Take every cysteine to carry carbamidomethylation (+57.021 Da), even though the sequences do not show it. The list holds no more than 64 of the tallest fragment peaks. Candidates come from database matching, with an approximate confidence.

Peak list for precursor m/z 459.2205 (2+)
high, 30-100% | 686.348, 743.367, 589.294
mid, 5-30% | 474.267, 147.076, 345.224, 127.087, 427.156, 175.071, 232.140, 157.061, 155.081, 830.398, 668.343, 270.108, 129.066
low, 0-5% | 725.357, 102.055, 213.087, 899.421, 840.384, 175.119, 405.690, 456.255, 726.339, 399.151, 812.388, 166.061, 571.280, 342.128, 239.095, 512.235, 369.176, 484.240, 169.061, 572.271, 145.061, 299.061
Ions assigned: y1+ (175.119) | y2+ (232.140) | y3+ (345.224) | y4+ (474.267) | y5+ (589.294) | y6+ (686.348) | y7+ (743.367) | y8+ (830.398) | b2+ (175.071) | y4-H2O+ (456.255) | y5-H2O+ (571.280) | y5-NH3+ (572.271) | y6-H2O+ (668.343) | y7-H2O+ (725.357) | y7-NH3+ (726.339) | y8-H2O+ (812.388) | b2-H2O+ (157.061) | a2+ (147.076) | int GP-CO (127.087) | int SG (145.061) | int GP (155.081) | int PN(deam) (213.087) | int GPN(deam) (270.108) | int PN(deam)E (342.128) | int GPN(deam)E (399.151) | int PN(deam)ELG (512.235) | E immonium (102.055)
Peptide call: SSGPN(deam)ELGR
Reliability: 99%
Chemical formula: C36H60N12O16
Share of listed intensity explained: 92%
Cleavages seen: 8 of 8
Order not fixed by the main ion series: none

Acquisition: The sample analysed here came from Apis mellifera. The proteins had been digested by trypsin. Acquired on Q Exactive HF-X.